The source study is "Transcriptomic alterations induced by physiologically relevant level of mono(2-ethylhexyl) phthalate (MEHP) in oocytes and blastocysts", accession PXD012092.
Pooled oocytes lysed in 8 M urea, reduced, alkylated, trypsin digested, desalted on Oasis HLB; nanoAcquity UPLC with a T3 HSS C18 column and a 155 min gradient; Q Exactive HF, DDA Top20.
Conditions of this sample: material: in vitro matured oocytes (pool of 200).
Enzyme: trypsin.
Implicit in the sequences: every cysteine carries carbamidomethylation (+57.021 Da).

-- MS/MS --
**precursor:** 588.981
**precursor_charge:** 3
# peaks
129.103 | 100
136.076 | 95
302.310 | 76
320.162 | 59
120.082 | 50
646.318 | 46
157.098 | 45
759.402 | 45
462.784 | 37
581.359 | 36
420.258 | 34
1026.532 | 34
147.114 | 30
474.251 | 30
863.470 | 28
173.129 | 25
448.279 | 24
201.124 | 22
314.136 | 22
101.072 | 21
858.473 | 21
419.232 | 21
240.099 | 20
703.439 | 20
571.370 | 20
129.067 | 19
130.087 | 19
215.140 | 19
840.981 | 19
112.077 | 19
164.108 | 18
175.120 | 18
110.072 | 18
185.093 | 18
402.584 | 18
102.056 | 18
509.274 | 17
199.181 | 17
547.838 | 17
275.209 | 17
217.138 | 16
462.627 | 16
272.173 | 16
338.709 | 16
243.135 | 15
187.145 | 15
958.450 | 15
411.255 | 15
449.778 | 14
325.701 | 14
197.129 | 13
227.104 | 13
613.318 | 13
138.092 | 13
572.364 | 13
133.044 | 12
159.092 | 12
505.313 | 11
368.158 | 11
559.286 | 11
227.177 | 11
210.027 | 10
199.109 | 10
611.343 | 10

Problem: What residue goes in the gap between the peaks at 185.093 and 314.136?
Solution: The peaks are 129.043 apart, matching glutamate (E) with residue mass 129.043.

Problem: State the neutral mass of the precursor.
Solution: With 1.00728 as the proton mass, (m/z − 1.00728) × 3 = 1763.921 Da.

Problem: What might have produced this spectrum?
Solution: SPELLAQYCDSLLKK
Posterior probability: 99%

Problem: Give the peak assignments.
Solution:
147.114 → y(1)+ +K
275.209 → y(2)+ +K
703.439 → y(6)+
863.470 → y(7)+ +C
1026.532 → y(8)+ +Y
613.318 → y(10)++ +AQ
185.093 → b(2)+ +SP
314.136 → b(3)+ +E
611.343 → b(6)+ +LLA
129.103 → y(1)-H2O+
130.087 → y(1)-NH3+
157.098 → a(2)+
101.072 → immonium Q
102.056 → immonium E
133.044 → immonium C(cam)
136.076 → immonium Y

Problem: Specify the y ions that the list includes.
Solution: y1, y2, y6, y7, y8 and y10.

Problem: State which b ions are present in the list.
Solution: b2, b3 and b6.

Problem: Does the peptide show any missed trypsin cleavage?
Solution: 1, namely after K14.